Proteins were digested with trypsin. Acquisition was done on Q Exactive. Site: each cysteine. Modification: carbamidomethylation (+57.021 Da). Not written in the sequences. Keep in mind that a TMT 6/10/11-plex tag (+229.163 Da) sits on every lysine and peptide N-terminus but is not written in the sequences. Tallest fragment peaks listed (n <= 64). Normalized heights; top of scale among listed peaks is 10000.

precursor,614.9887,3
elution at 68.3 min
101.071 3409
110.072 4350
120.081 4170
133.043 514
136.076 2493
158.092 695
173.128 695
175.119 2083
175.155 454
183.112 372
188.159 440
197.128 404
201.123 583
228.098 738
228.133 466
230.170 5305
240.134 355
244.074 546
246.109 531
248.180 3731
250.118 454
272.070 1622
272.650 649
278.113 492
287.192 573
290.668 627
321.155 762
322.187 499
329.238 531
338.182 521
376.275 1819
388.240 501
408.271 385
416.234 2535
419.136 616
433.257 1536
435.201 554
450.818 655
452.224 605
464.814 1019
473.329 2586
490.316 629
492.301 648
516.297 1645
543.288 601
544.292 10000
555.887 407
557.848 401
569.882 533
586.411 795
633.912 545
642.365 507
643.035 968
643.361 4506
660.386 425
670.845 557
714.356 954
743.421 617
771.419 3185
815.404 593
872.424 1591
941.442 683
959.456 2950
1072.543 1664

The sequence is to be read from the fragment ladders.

Precursor m/z = 614.9887, charge = 3+, neutral mass = 1841.944 Da.

In the y series, reading runs from the C-terminus and begins at water plus a proton (19.018):
y1 175.119: +156.101 = R
y2 338.182: +163.063 = Y
y3 452.224: +114.042 = N
y5 714.356: +262.132 = a gap that could be V + Y
y6 815.404: +101.048 = T
y7 872.424: +57.020 = G
y8 959.456: +87.032 = S
y9 1072.543: +113.087 = L/I
Gap between the last y ion and the whole peptide (MH+): 770.41 = a gap, not read here

b fragments, read from the N-terminus, starting with one proton (1.007):
b1 287.192: +286.185 = G with the terminal +229.16
b2 416.234: +129.042 = E
b3 544.292: +128.058 = Q
b4 643.361: +99.069 = V
b5 771.419: +128.058 = Q

Combined: GEQVQLSGT[262.132]NYR. These steps give only the mass of each gap. Read L as L or I.

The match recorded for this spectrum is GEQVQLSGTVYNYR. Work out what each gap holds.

VY weighs 262.132, for the gap of 262.132.
Calculated mass 1841.947 Da; observed 1841.944 Da.

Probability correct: 99%
Fragment annotation: [(175.119, "y1+"), (338.182, "y2+"), (452.224, "y3+"), (714.356, "y5+"), (815.404, "y6+"), (872.424, "y7+"), (959.456, "y8+"), (1072.543, "y9+"), (287.192, "b1+"), (416.234, "b2+"), (544.292, "b3+"), (643.361, "b4+"), (771.419, "b5+"), (158.092, "y1-NH3+"), (321.155, "y2-NH3+"), (435.201, "y3-NH3+"), (941.442, "y8-H2O+"), (388.240, "a2+"), (516.297, "a3+"), (743.421, "a5+"), (173.128, "internal LS-CO"), (183.112, "internal LS-H2O"), (201.123, "internal LS"), (228.098, "internal SGT-H2O"), (228.133, "internal QV"), (246.109, "internal SGT"), (250.118, "internal YN-CO"), (278.113, "internal YN"), (101.071, "Q immonium"), (136.076, "Y immonium"), (230.170, "intact tag")]